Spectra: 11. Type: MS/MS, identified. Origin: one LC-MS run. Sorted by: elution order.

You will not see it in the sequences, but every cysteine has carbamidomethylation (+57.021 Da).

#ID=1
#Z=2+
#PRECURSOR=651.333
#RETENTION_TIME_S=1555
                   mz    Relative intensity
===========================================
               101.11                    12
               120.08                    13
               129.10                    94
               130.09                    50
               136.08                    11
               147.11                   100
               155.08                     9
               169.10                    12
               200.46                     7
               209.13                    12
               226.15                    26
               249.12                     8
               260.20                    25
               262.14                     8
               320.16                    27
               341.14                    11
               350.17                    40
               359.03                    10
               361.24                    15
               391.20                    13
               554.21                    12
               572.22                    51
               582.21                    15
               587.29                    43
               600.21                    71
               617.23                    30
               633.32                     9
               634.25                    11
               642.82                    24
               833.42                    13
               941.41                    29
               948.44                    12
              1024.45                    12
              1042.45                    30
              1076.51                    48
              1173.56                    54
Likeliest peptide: KPGADLDEDTIK (confidence 99%)
Neutral mass: 1300.651 Da
Fragment annotation:
mz,ion
147.11,y1
260.20,y2
361.24,y3
833.42,y7
948.44,y8
1076.51,y10
1173.56,y11
587.29,y11++
226.15,b2
941.41,b9
1042.45,b10
129.10,y1-H2O
130.09,y1-NH3
209.13,b2-NH3
1024.45,b10-H2O
101.11,a1
642.82,parent-NH3++
155.08,PG internal
341.14,PGAD internal

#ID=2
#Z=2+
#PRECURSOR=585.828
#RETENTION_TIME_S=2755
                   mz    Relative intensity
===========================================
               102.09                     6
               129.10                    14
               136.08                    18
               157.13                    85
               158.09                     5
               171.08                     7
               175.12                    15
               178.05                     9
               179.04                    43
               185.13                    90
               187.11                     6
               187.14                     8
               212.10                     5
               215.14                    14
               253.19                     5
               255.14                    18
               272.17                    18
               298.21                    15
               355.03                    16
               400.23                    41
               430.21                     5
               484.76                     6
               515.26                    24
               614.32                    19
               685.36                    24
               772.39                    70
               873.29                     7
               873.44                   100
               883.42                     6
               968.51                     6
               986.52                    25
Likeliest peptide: ALLTSAVDQPR (confidence 99%)
Neutral mass: 1169.641 Da
Fragment annotation:
mz,ion
175.12,y1
272.17,y2
400.23,y3
515.26,y4
614.32,y5
685.36,y6
772.39,y7
873.44,y8
986.52,y9
185.13,b2
298.21,b3
158.09,y1-NH3
255.14,y2-NH3
968.51,y9-H2O
484.76,y9-H2O++
157.13,a2
187.14,LT-CO internal
215.14,LT internal

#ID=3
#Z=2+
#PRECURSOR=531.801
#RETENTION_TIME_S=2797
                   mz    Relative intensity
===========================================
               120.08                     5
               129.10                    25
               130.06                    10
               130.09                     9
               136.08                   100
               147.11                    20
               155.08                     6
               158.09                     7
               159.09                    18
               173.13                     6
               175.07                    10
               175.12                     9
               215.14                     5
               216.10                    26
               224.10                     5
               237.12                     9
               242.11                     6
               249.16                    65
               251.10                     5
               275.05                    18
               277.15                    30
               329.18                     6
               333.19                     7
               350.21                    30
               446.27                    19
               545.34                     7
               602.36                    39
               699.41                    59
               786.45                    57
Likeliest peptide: LYSPGVISAR (confidence 99%)
Neutral mass: 1061.587 Da
Fragment annotation:
mz,ion
175.12,y1
333.19,y3
446.27,y4
545.34,y5
602.36,y6
699.41,y7
350.21,y7++
786.45,y8
277.15,b2
158.09,y1-NH3
249.16,a2
155.08,PG internal
224.10,SPG-H2O internal
242.11,SPG internal
251.10,YS internal
136.08,immonium Y

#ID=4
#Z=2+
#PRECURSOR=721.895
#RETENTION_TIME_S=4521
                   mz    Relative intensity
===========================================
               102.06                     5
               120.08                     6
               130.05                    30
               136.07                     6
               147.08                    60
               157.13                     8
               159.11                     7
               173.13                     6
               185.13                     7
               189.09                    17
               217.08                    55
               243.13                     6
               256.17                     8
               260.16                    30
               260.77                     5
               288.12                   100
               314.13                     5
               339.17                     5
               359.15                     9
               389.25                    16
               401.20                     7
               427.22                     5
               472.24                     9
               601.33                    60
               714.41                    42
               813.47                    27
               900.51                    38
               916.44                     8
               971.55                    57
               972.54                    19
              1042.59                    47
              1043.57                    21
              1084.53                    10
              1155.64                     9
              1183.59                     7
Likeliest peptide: SEALAASVLPDRTI (confidence 99%)
Neutral mass: 1441.775 Da
Fragment annotation:
mz,ion
389.25,y3
601.33,y5
714.41,y6
813.47,y7
900.51,y8
971.55,y9
1042.59,y10
217.08,b2
288.12,b3
401.20,b4
472.24,b5
189.09,a2
157.13,AL-CO internal
185.13,AL internal
256.17,ALA internal
102.06,immonium E

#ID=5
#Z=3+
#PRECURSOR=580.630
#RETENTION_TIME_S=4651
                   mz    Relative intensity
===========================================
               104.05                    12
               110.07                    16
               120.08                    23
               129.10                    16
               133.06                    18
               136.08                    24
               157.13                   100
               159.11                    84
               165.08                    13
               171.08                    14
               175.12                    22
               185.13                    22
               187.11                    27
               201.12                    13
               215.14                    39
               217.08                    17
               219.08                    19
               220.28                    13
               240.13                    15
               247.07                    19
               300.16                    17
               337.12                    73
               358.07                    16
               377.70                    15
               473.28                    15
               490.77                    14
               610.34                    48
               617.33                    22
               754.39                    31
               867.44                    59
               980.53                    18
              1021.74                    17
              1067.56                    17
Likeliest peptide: AIDMLESLGAEHLANR (confidence 99%)
Neutral mass: 1738.868 Da
Fragment annotation:
mz,ion
175.12,y1
473.28,y4
610.34,y5
867.44,y8
980.53,y9
490.77,y9++
1067.56,y10
185.13,b2
300.16,b3
157.13,a2
201.12,SL internal
217.08,ES internal
219.08,DM-CO internal
247.07,DM internal
104.05,immonium M
110.07,immonium H

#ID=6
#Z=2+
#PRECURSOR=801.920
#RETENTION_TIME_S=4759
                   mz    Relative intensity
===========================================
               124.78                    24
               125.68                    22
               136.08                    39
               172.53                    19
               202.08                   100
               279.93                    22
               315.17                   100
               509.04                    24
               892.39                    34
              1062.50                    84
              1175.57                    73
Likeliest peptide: SNLILGLGETSDEVR (confidence 90%)
Neutral mass: 1601.825 Da
Fragment annotation:
mz,ion
892.39,y8
1062.50,y10
1175.57,y11
202.08,b2
315.17,b3

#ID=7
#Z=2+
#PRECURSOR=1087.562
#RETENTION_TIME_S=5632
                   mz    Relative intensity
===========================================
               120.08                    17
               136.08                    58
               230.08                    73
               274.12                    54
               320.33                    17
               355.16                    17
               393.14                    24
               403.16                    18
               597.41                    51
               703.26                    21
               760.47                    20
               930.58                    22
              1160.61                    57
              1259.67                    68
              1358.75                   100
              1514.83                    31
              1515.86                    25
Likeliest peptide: ICEQEGVVVDDAVYPLVIR (confidence 90%)
Neutral mass: 2173.109 Da
Fragment annotation:
mz,ion
597.41,y5
760.47,y6
930.58,y8
1160.61,y10
1358.75,y12
1514.83,y14
274.12,b2
403.16,b3
136.08,immonium Y

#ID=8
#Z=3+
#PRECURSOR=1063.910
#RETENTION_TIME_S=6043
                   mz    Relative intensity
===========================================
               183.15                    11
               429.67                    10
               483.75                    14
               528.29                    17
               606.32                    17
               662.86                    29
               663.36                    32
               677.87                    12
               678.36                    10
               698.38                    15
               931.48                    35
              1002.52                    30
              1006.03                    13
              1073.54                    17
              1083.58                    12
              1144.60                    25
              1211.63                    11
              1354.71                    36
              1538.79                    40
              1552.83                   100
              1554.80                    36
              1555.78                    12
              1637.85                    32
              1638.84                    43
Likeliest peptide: ARELLDGATGVQLVDVPTPLAAAGVDESLVGR (confidence 90%)
Neutral mass: 3188.708 Da
Fragment annotation:
mz,ion
931.48,y9
1002.52,y10
1073.54,y11
1144.60,y12
677.87,y14++
1552.83,y16
698.38,b6
1083.58,b11
1211.63,b12
606.32,b12++
662.86,b13++
483.75,b10-H2O++

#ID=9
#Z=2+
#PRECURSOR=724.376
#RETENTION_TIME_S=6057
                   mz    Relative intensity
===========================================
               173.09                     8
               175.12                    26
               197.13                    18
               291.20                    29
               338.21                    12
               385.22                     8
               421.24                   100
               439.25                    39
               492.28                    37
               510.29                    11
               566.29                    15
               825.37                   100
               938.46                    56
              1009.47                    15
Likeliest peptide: [Gln->pyro-Glu]-QLLTALGSDYVER (confidence 99%)
Neutral mass: 1446.737 Da
Fragment annotation:
mz,ion
175.12,y1
566.29,y4
825.37,y7
938.46,y8
338.21,b3
439.25,b4
510.29,b5
385.22,y3-H2O
421.24,b4-H2O
492.28,b5-H2O
197.13,a2
173.09,TA internal

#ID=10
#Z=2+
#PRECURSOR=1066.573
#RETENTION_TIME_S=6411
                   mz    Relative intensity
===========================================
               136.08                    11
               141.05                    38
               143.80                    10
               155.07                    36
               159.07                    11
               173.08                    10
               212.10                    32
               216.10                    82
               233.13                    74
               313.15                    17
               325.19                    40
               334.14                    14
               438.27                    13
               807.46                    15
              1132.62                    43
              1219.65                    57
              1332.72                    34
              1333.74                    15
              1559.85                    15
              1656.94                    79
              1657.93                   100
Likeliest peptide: TNPYPNLLSPLDLGFTTLR (confidence 90%)
Neutral mass: 2131.131 Da
Fragment annotation:
mz,ion
807.46,y7
1132.62,y10
1219.65,y11
1559.85,y14
1656.94,y15
216.10,b2
313.15,b3
212.10,NP internal
325.19,PNL internal
438.27,PNLL internal
136.08,immonium Y
1657.93,y15 iso1

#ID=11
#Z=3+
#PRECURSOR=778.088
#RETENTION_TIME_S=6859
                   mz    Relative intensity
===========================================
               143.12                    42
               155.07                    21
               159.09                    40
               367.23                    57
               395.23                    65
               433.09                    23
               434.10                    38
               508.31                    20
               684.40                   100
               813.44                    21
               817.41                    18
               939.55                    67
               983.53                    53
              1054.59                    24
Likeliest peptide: [Gln->pyro-Glu]-QLGILSQVNDNLAGLEPTLTPR (confidence 90%)
Neutral mass: 2331.242 Da
Fragment annotation:
mz,ion
684.40,y6
813.44,y7
983.53,y9
1054.59,y10
395.23,b4
508.31,b5
367.23,a4

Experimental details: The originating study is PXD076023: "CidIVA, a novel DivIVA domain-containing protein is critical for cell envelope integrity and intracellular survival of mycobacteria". Sample details: organism: Mycobacterium smegmatis; material: cell lysate immunoprecipitate; treatment: anti-FLAG pull-down; time: 12 h growth. The proteins underwent trypsin digestion. Peptides were fragmented with HCD and the spectra were recorded on orbitrap.